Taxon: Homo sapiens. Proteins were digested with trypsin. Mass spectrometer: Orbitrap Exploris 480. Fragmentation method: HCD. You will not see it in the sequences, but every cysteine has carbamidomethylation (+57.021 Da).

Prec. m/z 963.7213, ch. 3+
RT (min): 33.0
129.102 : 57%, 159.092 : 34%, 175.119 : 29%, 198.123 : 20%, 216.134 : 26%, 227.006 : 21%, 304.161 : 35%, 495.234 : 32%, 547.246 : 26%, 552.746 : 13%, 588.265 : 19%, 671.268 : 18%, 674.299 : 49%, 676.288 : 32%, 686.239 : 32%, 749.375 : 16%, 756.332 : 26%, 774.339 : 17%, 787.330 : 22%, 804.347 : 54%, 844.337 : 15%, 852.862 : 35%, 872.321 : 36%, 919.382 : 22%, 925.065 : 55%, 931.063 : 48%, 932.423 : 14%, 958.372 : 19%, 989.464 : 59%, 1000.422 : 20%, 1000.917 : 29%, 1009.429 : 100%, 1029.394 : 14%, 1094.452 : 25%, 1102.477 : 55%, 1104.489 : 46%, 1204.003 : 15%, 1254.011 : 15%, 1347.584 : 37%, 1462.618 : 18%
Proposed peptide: KSS[+79.9663]TSDWPTDNQDGWDGKQENEER
Certainty: likely
Could also be: KS[+79.9663]STSDWPTDNQDGWDGKQENEER (unlikely); KSSTS[+79.9663]DWPTDNQDGWDGKQENEER (unlikely)
Source protein: Histone acetyltransferase KAT6A (KAT6A, Q92794)
Precursor neutral mass: 2888.142 Da
Identified fragments for the leading candidate:
1009.429,y17++
989.464,y8
804.347,y6
674.299,y11++
931.063,p-H3PO4+++
1104.489,y9
1347.584,y11
872.321,b7
852.862,y14++
304.161,y2
159.092,imm W
686.239,b6
495.234,y8++
676.288,y5
175.119,y1
1000.917,y17-NH3++
216.134,b2
547.246,y4
198.123,b2-H2O
1000.422,y17-H2O++
588.265,b6-H3PO4
1462.618,y12
774.339,b7-H3PO4
1254.011,y21++
552.746,y9++